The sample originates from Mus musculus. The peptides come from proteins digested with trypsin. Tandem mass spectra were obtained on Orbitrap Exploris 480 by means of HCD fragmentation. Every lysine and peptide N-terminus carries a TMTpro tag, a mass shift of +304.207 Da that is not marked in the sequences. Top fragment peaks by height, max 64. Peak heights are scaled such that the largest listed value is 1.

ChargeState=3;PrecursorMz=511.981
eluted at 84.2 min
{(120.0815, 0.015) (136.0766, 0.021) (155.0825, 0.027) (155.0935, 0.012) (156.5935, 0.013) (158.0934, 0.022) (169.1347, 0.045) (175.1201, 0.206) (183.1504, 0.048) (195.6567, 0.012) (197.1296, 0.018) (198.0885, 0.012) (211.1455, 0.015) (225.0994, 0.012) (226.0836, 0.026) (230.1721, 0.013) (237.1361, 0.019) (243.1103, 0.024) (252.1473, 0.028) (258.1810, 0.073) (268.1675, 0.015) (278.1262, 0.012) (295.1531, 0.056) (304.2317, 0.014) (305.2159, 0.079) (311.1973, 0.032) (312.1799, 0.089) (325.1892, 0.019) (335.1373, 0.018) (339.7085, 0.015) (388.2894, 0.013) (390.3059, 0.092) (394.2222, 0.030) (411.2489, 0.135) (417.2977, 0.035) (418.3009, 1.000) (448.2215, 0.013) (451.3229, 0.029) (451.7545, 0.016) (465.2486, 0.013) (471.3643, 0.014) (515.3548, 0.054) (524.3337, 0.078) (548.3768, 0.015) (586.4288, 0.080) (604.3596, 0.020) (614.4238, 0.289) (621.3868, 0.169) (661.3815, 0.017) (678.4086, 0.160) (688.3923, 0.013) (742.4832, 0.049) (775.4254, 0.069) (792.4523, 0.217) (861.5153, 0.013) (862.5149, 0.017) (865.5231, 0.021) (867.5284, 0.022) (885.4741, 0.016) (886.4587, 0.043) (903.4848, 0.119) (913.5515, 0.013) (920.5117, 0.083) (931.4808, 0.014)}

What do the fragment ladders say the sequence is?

Neutral mass 1532.921 Da (precursor m/z 511.981, 3+).

We read the y series from the C-terminus, starting from water plus a proton (19.018):
y1 175.1201: +156.1023 = R
y2 312.1799: +137.0598 = H
y3 411.2489: +99.0690 = V
y4 524.3337: +113.0848 = L/I
y5 621.3868: +97.0531 = P
y6 678.4086: +57.0218 = G
y7 792.4523: +114.0437 = N
y8 920.5117: +128.0594 = Q
MH+ exceeds the last y ion by 613.42, corresponding to residues not identified by this step

b ions read from the N-terminal end; the starting point is a proton (1.007):
b1 418.3009: +417.2936 = L/I with the terminal +304.21
b2 515.3548: +97.0539 = P
b3 614.4238: +99.0690 = V
b4 742.4832: +128.0594 = Q
b6 913.5515: +171.0683 = possibly G + N (order not shown)

The peptide comes out as LPVQNGPIVHR, calculated mass 1532.911 Da. The mass differences alone cannot distinguish L from I.

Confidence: 99%
Peak identities:
b1: 418.30
b3: 614.42
y7: 792.45
y1: 175.12
y5: 621.39
y6: 678.41
y3: 411.25
y8-NH3: 903.48
a1: 390.31
y2: 312.18
y8: 920.51
a3: 586.43
cleaved tag: 305.22
y4: 524.33
y7-NH3: 775.43
y2-NH3: 295.15
b2: 515.35
b4: 742.48
int PI-CO: 183.15
int PV-CO: 169.13
y5 2+: 311.20
y3-NH3: 394.22
int GP: 155.08
int QN: 243.11
y1-NH3: 158.09
y5-NH3: 604.36
int PVQ: 325.19
int VH: 237.14
int PV: 197.13
y6-NH3: 661.38
int PI: 211.15
int GPI: 268.17
y6 2+: 339.71
b6: 913.55
y2 2+: 156.59